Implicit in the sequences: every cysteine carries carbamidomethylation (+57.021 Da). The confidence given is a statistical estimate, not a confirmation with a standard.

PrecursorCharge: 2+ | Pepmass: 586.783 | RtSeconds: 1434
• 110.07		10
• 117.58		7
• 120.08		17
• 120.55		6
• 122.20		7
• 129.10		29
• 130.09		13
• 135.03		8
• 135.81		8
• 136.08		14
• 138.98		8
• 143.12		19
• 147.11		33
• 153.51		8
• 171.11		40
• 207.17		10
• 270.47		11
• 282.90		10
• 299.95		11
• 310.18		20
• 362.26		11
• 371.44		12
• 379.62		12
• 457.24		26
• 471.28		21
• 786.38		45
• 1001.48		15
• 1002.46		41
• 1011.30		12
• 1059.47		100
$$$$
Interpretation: IGSESNQFYK
Probability correct: 99%
PTMs: none
Elemental formula: C52H77N13O18
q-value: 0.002
Species: Flavobacterium johnsoniae
Neutral mass: 1171.551 Da
Specificity: one end was not made by the enzyme
Peak labels: 120.08 -> F immonium; 129.10 -> y1-H2O; 130.09 -> y1-NH3; 136.08 -> Y immonium; 143.12 -> a2; 147.11 -> y1; 171.11 -> b2; 310.18 -> y2; 457.24 -> y3; 786.38 -> y6; 1002.46 -> y8; 1059.47 -> y9

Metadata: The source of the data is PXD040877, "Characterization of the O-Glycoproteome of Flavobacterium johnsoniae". The sample analysed here came from Flavobacterium johnsoniae UW101. Recorded for this sample: strain: UW101; extract: SDS-PAGE gel bands, trypsin digest. Enzymatic digestion was performed using trypsin. MS used: Orbitrap Fusion Lumos.